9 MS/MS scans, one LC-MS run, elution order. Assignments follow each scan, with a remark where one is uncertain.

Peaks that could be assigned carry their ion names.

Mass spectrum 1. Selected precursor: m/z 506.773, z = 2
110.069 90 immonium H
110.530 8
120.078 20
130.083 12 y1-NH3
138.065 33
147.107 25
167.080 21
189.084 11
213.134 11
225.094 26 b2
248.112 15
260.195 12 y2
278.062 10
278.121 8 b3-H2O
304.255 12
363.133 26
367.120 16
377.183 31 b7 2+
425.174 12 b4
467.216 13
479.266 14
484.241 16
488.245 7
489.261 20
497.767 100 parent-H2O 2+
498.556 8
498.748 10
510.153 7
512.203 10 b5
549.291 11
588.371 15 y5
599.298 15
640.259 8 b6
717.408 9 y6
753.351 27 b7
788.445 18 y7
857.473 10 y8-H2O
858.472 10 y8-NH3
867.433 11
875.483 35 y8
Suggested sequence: HSAESQILK
Posterior probability: 99%

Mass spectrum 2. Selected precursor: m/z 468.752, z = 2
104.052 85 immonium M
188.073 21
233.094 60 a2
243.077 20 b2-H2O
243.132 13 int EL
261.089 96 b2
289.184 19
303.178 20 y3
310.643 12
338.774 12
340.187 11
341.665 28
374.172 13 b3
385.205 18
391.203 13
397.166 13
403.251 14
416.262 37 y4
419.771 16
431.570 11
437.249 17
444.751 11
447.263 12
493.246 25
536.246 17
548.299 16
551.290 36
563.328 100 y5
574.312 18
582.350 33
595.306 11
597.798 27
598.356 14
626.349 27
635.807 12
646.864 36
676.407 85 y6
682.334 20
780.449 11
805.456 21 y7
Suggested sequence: MELFLAGR
Posterior probability: 99%
Likely interfering peptide: VLQGDLVMNVYR, charge 3, m/z 469.59; its peaks: y3 (437.25) | y4 (551.29) | b6 (626.35) | y5 (682.33)

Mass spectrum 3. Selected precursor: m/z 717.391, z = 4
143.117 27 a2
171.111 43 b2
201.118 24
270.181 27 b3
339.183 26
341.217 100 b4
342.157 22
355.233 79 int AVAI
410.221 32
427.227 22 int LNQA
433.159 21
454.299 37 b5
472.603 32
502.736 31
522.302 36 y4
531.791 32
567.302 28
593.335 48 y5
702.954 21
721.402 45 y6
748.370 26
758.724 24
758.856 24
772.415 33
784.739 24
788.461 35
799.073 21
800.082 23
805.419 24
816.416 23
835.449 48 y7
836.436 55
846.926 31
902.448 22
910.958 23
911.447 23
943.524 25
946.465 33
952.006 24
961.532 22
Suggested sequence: VAVAIPNRPPDAVLTDTTSLNQAALYR
Posterior probability: 90%

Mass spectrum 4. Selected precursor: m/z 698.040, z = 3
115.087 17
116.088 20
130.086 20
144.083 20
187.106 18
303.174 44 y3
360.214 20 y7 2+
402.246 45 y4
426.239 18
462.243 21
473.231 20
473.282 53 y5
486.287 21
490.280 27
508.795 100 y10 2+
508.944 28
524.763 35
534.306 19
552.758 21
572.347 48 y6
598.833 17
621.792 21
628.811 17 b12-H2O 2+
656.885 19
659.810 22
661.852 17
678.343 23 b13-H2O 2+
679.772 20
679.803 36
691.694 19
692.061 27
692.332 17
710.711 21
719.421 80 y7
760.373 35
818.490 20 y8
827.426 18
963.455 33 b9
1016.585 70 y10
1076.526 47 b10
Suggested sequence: IKAEYEGDGIPTVFVAVAGR
Posterior probability: 90%

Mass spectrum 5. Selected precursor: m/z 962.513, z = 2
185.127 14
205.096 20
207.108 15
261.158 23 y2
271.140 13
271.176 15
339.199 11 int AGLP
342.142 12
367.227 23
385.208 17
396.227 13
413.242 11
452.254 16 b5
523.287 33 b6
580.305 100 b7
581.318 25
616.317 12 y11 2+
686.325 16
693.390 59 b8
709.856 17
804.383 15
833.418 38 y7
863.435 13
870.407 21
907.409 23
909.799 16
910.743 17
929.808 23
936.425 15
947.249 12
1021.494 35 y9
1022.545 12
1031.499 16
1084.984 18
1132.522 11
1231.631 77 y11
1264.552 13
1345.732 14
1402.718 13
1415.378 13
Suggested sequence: [Gln->pyro-Glu]-QAVLGAGLPISTPC[Carbamidomethyl]TTINK
Posterior probability: 90%

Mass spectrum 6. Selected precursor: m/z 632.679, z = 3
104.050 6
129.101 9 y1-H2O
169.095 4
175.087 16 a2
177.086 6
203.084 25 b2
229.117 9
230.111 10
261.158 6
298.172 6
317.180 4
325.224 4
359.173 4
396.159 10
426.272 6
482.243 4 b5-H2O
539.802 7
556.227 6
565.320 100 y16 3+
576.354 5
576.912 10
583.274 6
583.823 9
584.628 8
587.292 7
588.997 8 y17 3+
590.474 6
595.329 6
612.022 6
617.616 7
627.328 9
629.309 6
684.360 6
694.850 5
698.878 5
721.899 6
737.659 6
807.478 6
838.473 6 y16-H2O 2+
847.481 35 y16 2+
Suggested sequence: MAPSLTQEILSHLGLASK
Posterior probability: 60%

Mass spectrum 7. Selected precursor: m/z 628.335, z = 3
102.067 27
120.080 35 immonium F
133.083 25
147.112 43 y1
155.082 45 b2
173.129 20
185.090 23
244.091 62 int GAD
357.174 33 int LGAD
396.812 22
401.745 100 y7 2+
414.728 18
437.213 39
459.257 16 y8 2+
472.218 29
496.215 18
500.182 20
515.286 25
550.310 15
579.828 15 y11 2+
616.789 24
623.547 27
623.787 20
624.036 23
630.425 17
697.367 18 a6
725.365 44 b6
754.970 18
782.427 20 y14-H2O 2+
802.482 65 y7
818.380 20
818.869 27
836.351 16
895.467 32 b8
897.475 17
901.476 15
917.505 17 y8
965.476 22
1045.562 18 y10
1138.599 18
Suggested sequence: GPFYFILGADPQFGLIK
Posterior probability: 90%

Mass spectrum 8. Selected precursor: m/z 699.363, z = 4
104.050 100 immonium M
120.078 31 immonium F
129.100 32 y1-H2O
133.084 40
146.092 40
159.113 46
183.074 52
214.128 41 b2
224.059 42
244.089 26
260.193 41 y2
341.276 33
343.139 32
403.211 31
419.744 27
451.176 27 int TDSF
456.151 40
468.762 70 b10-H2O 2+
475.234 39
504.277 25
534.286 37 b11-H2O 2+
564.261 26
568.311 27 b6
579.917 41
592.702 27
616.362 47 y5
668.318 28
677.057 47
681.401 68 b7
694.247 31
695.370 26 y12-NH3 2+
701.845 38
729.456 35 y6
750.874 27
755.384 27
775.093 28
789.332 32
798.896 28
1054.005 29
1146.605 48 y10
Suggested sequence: RGPTGVIATTMTDSFLTGQMLLQDLK
Posterior probability: 90%

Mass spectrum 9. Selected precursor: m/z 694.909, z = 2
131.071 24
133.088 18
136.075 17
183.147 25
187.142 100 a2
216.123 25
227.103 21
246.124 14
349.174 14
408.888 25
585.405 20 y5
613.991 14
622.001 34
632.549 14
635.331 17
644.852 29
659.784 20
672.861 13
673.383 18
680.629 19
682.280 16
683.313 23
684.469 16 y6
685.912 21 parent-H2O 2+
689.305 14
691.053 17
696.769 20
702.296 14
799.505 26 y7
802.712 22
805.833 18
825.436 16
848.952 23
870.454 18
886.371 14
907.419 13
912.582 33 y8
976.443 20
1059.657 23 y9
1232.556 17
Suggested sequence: TLDFIDVLLLAR
Posterior probability: 90%

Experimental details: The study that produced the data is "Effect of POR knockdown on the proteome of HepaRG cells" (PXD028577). The sample is from Homo sapiens. Experimental condition: strain: HepaRG; material: differentiated HepaRG cells. The proteins had been digested by trypsin. Mass spectrometer used: 6550 iFunnel Q-TOF LC/MS.